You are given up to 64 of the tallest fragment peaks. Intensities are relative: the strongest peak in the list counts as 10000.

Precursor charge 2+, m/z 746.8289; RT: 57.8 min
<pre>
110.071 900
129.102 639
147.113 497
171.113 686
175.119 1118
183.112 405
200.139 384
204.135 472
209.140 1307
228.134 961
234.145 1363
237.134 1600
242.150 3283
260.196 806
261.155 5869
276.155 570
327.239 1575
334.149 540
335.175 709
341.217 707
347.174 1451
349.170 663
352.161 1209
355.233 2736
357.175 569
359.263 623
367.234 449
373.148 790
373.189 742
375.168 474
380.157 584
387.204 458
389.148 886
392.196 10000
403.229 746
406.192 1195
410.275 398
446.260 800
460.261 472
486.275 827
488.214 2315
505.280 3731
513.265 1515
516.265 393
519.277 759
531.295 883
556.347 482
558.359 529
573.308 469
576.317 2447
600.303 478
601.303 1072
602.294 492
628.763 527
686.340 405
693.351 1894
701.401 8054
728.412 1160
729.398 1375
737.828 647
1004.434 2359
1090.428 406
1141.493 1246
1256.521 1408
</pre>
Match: HVDHPEEMDVER
Conf.: 90%
Modified residues: none | Chemical formula: C61H93N19O23S | Calculated monoisotopic mass: 1491.6412 Da | Precursor error: +1.3 ppm | Share of listed intensity explained: 16% | Bonds covered: 5 of 11 | Precursor neutral mass: 1491.643 Da | Residues whose order the peaks leave open: H1-V2, P5-D9, V10-E11
What each peak is:
y1 175.119
y3 403.229
y8 1004.434
y9 1141.493
y10 1256.521
y10^2 628.763
b2 237.134
b3 352.161
b9 1090.428
b3-18 334.149
a2 209.140
precursor-18^2 737.828
imm H 110.071

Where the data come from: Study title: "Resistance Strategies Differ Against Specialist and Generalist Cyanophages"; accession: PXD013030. Sample conditions: organism: Synechococcus; treatment: uninfected. Proteins were proteolysed with trypsin. Instrument and fragmentation method: Q Exactive, HCD.